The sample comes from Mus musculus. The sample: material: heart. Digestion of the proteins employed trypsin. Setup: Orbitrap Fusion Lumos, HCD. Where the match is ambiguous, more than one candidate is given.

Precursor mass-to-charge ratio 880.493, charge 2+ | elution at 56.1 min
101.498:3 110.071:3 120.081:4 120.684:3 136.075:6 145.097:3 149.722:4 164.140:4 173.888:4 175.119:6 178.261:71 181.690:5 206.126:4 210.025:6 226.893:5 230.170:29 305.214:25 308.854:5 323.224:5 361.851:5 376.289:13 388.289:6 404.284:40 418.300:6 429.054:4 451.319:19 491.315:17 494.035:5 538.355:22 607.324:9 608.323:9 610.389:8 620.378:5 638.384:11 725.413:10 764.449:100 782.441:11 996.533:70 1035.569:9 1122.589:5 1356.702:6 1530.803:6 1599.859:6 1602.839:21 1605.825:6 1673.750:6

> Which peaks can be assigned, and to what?
764.45 (y4), 996.53 (b7), 404.28 (b1), 305.21 (whole tag), 538.36 (y2), 451.32 (y1), 491.32 (b2), 376.29 (a1), 782.44 (b5), 638.38 (b3), 725.41 (b4), 1035.57 (y7), 610.39 (a3), 1356.70 (y10), 620.38 (b3-H2O), 1122.59 (y8), 120.08 (Imm-F)

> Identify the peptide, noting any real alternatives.
#1 [+304.2071]-VSFSGVDPESK[+304.2071], 99%

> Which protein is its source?
T-box transcription factor TBX20 (Tbx20, Q9ES03), residues 134 to 144.

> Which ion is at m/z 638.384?
Ion: b3. m/z: 638.384. Corresponds to the first 3 residues (VSF), charge 1+.

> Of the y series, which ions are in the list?
y1, y2, y4, y7, y8 and y10.